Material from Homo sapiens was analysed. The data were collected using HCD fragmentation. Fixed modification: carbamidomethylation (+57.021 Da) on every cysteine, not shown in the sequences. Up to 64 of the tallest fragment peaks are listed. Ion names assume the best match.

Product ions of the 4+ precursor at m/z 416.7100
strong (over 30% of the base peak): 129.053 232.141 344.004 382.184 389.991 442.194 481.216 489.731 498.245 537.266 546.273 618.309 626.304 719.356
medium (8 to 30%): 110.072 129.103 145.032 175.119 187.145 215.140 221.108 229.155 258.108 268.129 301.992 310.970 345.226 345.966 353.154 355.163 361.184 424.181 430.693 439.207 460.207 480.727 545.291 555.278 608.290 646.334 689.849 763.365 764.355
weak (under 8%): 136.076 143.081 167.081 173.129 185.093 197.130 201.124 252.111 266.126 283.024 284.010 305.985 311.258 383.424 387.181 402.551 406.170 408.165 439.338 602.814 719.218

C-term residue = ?
R, that is, arginine.

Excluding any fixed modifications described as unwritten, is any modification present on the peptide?
No, there is none to report.

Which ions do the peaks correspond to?
immonium H (110.072), b2-H2O (167.081), internal-SL-CO (173.129), y1 (175.119), b2 (185.093), internal-LT-CO (187.145), internal-LT-H2O (197.130), internal-SL (201.124), internal-LT (215.140), y2 (232.141), internal-NH (252.111), internal-HQ (266.126), b3-H2O (268.129), b4-H2O (355.163), y3 (361.184), y6^2+ (382.184), y7-NH3^2+ (430.693), y7^2+ (439.207), b5-H2O (442.194), b5 (460.207), y8-H2O^2+ (480.727), y4-NH3 (481.216), y8^2+ (489.731), y4 (498.245), y9-H2O^2+ (537.266), y9^2+ (546.273), b6-H2O (555.278), y10^2+ (602.814), y5-H2O (608.290), y5 (626.304), y11^2+ (646.334), y12^2+ (689.849), y6 (763.365)

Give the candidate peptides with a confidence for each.
PSTSSLLTNHQHEGR
Certainty: secure, 99%

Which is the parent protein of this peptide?
Signal transducing adapter molecule 1 (STAM, Q92783), residues 199 to 213.

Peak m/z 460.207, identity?
At m/z 460.207 the ion is b5, which denotes the first 5 residues (PSTSS), charge 1+.